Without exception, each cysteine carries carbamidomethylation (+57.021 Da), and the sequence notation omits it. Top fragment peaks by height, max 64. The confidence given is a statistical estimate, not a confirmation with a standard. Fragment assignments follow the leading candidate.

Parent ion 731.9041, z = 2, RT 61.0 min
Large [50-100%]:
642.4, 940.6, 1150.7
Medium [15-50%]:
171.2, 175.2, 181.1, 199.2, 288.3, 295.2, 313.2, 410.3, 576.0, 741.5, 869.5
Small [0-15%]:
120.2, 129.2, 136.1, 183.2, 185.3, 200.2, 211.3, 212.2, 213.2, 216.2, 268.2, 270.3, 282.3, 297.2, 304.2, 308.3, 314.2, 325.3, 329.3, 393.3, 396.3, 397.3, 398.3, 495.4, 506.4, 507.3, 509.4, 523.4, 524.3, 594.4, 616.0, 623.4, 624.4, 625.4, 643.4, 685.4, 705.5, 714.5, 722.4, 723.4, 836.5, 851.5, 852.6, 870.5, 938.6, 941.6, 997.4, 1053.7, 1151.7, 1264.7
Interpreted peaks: 171.2 a2, 175.2 y1, 181.1 b2-H2O, 199.2 b2, 270.3 y2-H2O, 288.3 y2, 295.2 b3-H2O, 313.2 b3, 393.3 b4-NH3, 410.3 b4, 495.4 a5, 506.4 b5-NH3, 523.4 b5, 576.0 y11^2+, 594.4 b6, 625.4 y6-NH3, 642.4 y6, 643.4 y6 13C, 705.5 b7-NH3, 722.4 b7, 741.5 y7, 851.5 y8-H2O, 852.6 y8-NH3, 869.5 y8, 870.5 y8 13C, 940.6 y9, 941.6 y9 13C, 1053.7 y10, 1150.7 y11, 1151.7 y11 13C, 1264.7 y12
Top hit: PTNPLAQVPAGEIR
Estimated probability: 99%
Modified residues: none; Chemical formula: C64H107N19O20; Calculated monoisotopic mass: 1461.7940 Da; Share of listed intensity explained: 75%; Bonds covered: 9 of 13

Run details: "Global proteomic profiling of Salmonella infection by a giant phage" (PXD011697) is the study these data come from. Proteins were subjected to digestion with trypsin. Recorded on Orbitrap Fusion Lumos. Fragment masses are of low resolution, good to about 0.5 m/z.